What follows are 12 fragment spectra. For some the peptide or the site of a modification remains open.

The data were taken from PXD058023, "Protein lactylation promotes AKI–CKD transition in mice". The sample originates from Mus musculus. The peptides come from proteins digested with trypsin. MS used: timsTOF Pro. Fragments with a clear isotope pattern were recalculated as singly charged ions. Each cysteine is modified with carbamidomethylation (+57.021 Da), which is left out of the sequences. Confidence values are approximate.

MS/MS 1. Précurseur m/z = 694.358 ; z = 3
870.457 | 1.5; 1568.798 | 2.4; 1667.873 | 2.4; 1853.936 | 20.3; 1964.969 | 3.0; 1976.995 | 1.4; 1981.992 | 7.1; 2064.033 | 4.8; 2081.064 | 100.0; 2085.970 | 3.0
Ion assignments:
- 1568.798: y(11)
- 1667.873: y(12) +V
- 1853.936: y(14) +DA
- 1981.992: y(15) +Q
- 1964.969: y(15)-NH3
- 2081.064: parent
Shortlist:
1. VQDAVQQHQQK[+86.0368]MQWLK (0.35)
2. anything else (0.65)
Measured neutral mass: 2080.052 Da

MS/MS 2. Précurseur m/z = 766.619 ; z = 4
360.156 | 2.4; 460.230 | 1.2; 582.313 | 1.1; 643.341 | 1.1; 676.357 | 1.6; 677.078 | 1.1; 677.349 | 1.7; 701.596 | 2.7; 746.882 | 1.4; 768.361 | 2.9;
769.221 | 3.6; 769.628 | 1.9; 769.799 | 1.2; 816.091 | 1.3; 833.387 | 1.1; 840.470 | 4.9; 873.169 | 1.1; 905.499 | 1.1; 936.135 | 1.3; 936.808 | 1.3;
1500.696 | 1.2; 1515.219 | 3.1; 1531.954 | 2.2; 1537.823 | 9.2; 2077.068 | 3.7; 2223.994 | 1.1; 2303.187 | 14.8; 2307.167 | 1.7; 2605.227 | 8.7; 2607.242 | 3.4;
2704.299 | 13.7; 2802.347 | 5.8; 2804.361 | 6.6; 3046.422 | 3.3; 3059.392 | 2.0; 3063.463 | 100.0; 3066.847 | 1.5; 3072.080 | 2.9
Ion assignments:
- 840.470: y(8)
- 746.882: y(14)(2+)
- 2605.227: y(22)
- 701.596: y(24)(4+) +VV
- 360.156: b(3) +MEV
- 833.387: b(6) +VCK[+86.0368]
- 2223.994: b(18)
- 3063.463: parent
Shortlist:
1. MEVVCK[+86.0368]QCEAHLGHVFPDGPKPTGQR (0.40)
2. anything else (0.60)
Measured neutral mass: 3062.447 Da

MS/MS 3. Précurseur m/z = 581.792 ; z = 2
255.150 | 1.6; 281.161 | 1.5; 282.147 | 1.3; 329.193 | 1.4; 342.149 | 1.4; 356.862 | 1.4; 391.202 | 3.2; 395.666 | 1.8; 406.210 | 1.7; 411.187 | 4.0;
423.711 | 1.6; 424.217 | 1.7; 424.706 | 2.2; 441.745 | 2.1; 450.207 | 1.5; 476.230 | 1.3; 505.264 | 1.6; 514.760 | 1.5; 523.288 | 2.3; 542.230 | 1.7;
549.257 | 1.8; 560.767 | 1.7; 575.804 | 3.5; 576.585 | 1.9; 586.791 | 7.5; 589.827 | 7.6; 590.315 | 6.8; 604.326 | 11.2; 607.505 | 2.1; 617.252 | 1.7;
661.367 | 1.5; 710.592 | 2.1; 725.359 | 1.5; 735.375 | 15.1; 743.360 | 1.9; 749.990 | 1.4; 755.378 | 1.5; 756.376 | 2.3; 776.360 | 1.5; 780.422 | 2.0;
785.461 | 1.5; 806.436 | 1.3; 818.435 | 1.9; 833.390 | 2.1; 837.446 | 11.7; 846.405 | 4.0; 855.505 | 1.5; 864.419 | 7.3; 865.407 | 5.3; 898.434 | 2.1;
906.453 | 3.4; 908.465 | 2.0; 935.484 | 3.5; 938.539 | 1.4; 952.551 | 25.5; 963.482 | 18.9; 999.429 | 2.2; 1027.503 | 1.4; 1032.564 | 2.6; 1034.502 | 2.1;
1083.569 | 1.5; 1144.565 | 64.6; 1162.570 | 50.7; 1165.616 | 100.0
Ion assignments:
- 604.326: y(4)
- 735.375: y(5) +M
- 864.419: y(6) +E
- 963.482: y(7) +V
- 1034.502: y(8) +A
- 846.405: y(6)-H2O
- 423.711: y(6)-H2O(2+)
- 281.161: b(3)-H2O
- 282.147: b(3)-NH3
- 411.187: b(4)-NH3
- 542.230: b(5)-NH3
- 755.378: b(6)-H2O
- 999.429: b(8)-NH3
- 424.217: y(6)-H2O(2+) M+1
Shortlist:
1. QAVEMK[+86.0368]NEK (0.75)
2. QAVEMKNEK[+86.0368] (0.10)
Protein: Heterogeneous ribonucleoprotein C1/C2 (Q9Z0Y3); Species: Mus musculus; Measured neutral mass: 1161.569 Da

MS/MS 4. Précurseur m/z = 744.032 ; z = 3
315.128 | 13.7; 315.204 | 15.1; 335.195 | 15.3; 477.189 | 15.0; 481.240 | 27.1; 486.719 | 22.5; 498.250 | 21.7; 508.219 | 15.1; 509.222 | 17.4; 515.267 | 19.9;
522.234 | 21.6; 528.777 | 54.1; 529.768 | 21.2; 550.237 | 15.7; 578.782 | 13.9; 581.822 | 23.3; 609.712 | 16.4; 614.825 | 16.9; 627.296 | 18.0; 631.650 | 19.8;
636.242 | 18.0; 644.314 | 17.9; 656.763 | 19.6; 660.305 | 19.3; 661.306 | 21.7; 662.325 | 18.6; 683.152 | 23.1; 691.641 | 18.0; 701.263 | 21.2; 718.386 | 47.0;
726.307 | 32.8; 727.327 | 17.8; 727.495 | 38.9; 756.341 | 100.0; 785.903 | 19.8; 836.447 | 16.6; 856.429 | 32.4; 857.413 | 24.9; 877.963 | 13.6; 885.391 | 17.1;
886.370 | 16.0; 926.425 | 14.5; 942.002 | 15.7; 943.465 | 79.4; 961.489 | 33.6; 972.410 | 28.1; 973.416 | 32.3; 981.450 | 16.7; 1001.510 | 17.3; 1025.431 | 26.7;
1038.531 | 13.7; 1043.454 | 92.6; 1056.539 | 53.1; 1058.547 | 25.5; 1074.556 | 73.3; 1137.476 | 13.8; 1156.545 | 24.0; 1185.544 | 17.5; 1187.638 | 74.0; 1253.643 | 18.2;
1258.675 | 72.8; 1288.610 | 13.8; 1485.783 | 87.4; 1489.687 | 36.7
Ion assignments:
- 335.195: y(3) +STK
- 498.250: y(4) +Y
- 627.296: y(5) +E
- 756.341: y(6) +E
- 885.391: y(7) +E
- 972.410: y(8) +S
- 486.719: y(8)(2+)
- 1043.454: y(9) +A
- 522.234: y(9)(2+)
- 1156.545: y(10) +I
- 578.782: y(10)(2+)
- 785.903: y(13)(2+) +K[+86.0368]SL
- 877.963: y(15)(2+) +AL
- 942.002: y(16)(2+) +Q
- 660.305: b(6)
- 961.489: b(8) +K[+86.0368]S
- 481.240: b(8)(2+)
- 1074.556: b(9) +L
- 1187.638: b(10) +I
- 1258.675: b(11) +A
- 1025.431: y(9)-H2O
- 856.429: b(7)-H2O
- 857.413: b(7)-NH3
- 943.465: b(8)-H2O
- 1056.539: b(9)-H2O
- 528.777: b(9)-H2O(2+)
- 973.416: y(8) M+1
Shortlist:
1. TMDQALK[+86.0368]SLIASEEEYSTK (0.70)
2. anything else (0.30)
Measured neutral mass: 2229.074 Da

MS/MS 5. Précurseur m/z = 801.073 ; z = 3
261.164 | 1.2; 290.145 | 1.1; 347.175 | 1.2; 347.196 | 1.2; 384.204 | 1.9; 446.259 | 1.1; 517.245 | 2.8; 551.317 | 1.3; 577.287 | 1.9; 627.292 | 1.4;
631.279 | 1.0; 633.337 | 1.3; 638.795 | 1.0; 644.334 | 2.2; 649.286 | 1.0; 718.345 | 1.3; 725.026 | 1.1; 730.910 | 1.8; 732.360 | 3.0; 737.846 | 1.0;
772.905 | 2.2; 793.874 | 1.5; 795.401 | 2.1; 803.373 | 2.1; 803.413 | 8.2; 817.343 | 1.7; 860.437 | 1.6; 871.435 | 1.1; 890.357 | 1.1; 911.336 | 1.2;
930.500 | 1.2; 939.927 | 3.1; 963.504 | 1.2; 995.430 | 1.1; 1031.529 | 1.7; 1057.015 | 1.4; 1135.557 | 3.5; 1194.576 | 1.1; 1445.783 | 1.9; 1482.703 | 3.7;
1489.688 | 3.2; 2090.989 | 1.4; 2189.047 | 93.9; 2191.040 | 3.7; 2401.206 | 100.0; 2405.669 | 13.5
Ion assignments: no ion series assigned
Shortlist: unknown
Measured neutral mass: 2400.197 Da

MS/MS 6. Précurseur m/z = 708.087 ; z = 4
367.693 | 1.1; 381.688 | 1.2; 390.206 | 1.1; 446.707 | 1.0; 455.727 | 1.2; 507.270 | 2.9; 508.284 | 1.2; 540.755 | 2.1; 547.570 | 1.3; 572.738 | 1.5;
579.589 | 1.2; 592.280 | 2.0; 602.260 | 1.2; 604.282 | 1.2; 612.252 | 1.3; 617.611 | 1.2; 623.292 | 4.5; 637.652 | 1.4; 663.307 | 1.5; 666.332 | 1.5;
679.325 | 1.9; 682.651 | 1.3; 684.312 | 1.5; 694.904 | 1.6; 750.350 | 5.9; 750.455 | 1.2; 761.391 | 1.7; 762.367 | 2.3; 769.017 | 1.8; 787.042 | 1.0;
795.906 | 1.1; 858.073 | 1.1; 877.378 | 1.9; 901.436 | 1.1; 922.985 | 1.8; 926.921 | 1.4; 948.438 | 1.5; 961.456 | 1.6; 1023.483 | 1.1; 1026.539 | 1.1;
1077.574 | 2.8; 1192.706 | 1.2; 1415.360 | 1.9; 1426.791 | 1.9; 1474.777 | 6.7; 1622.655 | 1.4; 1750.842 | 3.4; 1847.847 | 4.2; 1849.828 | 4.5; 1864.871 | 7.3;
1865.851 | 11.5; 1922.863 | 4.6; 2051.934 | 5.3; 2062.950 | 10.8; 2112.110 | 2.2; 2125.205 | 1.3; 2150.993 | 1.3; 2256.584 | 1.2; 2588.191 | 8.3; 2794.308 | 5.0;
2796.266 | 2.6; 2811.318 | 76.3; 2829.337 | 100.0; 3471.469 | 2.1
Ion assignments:
- 507.270: y(4)
- 750.350: y(6) +QD
- 1077.574: y(8) +LK[+86.0368]
- 1474.777: y(11) +FHI
- 1864.871: y(14) +DCD
- 961.456: y(15)(2+) +G
- 684.312: y(16)(3+) +E
- 2588.191: y(21)
- 390.206: b(7)(2+)
- 540.755: b(10)(2+) +EGD
- 1865.851: b(16)
- 604.282: y(5)-H2O
- 592.280: b(5)-NH3
- 663.307: b(6)-NH3
- 761.391: b(7)-H2O
- 762.367: b(7)-NH3
- 381.688: b(7)-NH3(2+)
- 948.438: b(9)-NH3
- 612.252: b(11)-NH3(2+)
- 1622.655: b(14)-NH3
- 1847.847: b(16)-H2O
- 2062.950: b(17)-NH3
- 2829.337: parent
Shortlist:
1. QLTEHAVEGDCDFHILK[+86.0368]QDGQFR (0.40)
2. anything else (0.60)
Measured neutral mass: 2828.319 Da

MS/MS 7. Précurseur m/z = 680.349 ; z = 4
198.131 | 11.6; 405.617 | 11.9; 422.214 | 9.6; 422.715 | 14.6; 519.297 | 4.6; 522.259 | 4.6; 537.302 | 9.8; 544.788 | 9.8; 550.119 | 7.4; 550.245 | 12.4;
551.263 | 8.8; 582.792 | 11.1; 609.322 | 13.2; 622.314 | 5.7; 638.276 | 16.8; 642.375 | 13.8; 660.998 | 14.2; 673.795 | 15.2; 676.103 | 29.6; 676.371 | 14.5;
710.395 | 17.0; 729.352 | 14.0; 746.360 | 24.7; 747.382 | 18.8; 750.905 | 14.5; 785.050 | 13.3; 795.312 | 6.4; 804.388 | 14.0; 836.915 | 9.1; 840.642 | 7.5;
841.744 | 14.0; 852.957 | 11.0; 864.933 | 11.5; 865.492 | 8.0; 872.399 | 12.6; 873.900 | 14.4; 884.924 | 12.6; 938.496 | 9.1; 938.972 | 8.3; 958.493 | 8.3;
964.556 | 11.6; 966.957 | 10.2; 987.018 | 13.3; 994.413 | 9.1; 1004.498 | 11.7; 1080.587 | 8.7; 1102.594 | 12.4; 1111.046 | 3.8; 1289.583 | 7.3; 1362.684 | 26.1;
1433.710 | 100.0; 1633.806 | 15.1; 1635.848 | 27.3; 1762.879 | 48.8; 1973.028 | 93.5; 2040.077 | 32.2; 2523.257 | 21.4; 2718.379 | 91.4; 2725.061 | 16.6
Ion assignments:
- 1362.684: y(13)
- 1433.710: y(14) +A
- 1633.806: y(15) +K[+72.0211]
- 1762.879: y(16) +E
- 938.496: y(17)(2+) +L
- 1973.028: y(18) +P
- 987.018: y(18)(2+)
- 746.360: b(7)
- 1004.498: b(18)(2+)
- 676.103: parent-NH3(4+)
- 2718.379: parent
Shortlist:
1. PVIGSEYPLEK[+72.0211]AAQAHEDIIHGSGK (0.30)
2. PVIGSEYPLEKAAQAHEDIIHGSGK[+72.0211] (0.10)
3. anything else (0.60)
Measured neutral mass: 2717.367 Da

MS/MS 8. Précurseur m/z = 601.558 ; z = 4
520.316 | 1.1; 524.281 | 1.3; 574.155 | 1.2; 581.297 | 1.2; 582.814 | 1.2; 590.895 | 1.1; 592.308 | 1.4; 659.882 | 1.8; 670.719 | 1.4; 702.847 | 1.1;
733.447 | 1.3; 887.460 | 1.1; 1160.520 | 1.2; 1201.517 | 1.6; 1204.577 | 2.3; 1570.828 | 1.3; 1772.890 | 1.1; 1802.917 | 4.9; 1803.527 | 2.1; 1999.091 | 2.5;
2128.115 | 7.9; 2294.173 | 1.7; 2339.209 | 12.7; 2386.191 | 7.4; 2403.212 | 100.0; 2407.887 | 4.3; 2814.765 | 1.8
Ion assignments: no ion series assigned
Shortlist: not identified
Measured neutral mass: 2402.203 Da

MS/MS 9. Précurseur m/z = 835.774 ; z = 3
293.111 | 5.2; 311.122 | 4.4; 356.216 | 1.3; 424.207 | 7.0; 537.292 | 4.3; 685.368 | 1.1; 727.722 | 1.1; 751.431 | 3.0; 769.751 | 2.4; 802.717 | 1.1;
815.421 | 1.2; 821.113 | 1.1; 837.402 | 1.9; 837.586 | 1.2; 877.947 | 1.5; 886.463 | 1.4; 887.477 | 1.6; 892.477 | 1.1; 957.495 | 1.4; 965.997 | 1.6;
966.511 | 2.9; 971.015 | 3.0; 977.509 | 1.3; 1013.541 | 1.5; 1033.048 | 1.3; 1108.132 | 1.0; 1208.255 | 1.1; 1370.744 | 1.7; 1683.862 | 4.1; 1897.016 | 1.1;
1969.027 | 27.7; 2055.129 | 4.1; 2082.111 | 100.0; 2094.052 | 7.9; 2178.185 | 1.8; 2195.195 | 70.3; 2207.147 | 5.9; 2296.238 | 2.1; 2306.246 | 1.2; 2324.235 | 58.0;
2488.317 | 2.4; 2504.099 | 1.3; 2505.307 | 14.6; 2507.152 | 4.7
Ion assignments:
- 311.122: y(2) +EY
- 424.207: y(3) +L
- 537.292: y(4) +I
- 751.431: y(5) +K[+86.0368]
- 965.997: y(17)(2+)
- 2094.052: y(18) +Y
- 2207.147: y(19) +I
- 685.368: b(13)(2+)
- 1683.862: b(16) +NAE
- 877.947: b(17)(2+) +A
- 1969.027: b(18) +K[+86.0368]
- 2082.111: b(19) +I
- 2195.195: b(20) +L
- 2324.235: b(21) +E
- 293.111: y(2)-H2O
- 957.495: y(17)-NH3(2+)
- 1033.048: b(19)-NH3(2+)
- 2178.185: b(20)-NH3
- 2306.246: b(21)-H2O
- 2296.238: a(21)
- 2505.307: parent
- 356.216: int ILE
Shortlist:
1. ANIIYPGHGPVIHNAEAK[+86.0368]ILEY (0.40)
2. anything else (0.60)
Measured neutral mass: 2504.300 Da

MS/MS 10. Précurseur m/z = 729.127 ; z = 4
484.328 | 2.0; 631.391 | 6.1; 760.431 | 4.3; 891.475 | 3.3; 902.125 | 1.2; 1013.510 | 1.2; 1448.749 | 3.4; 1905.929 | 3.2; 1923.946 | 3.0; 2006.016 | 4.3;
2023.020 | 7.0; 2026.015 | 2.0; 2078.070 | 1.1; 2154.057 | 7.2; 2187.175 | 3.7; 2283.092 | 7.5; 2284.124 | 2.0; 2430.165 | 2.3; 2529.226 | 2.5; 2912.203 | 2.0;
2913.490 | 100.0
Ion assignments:
- 484.328: y(4)
- 631.391: y(5) +F
- 760.431: y(6) +E
- 891.475: y(7) +M
- 1923.946: b(16)
- 2023.020: b(17) +V
- 2154.057: b(18) +M
- 2283.092: b(19) +E
- 2430.165: b(20) +F
- 2529.226: b(21) +V
- 1905.929: b(16)-H2O
- 2913.490: parent
Shortlist:
1. IVVHKESGEK[+86.0368]EEHSFTVMEFVLPR (0.20)
2. IVVHK[+86.0368]ESGEKEEHSFTVMEFVLPR (0.15)
3. anything else (0.65)
Measured neutral mass: 2912.479 Da

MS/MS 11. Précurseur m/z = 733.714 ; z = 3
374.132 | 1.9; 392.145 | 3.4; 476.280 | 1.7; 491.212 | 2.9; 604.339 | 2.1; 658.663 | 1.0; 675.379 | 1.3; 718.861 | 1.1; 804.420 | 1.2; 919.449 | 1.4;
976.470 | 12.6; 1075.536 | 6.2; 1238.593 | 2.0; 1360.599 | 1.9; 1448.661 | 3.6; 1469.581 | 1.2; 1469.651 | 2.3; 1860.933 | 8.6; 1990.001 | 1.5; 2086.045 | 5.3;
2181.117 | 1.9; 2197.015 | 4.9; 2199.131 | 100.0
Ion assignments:
- 1860.933: y(15)
- 2086.045: y(17) +PQ
- 1238.593: b(11)
- 718.861: b(13)(2+) +VV
- 2199.131: parent
Shortlist:
1. LPQPSDQHFTSVVHQK[+86.0368]HK (0.30)
2. LPQPSDQHFTSVVHQKHK[+86.0368] (0.05)
3. anything else (0.65)
Measured neutral mass: 2198.120 Da

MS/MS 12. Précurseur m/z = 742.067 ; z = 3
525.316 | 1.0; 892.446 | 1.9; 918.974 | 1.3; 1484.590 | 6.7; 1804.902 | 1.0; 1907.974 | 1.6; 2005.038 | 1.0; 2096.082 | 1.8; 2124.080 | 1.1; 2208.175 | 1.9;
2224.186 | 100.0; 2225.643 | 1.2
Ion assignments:
- 525.316: y(4)
- 2096.082: y(17)
- 918.974: b(15)(2+)
- 2224.186: parent
Shortlist:
1. KLEATSDEK[+86.0368]QQEIIHLQK (0.20)
2. K[+86.0368]LEATSDEKQQEIIHLQK (0.15)
3. anything else (0.65)
Measured neutral mass: 2223.179 Da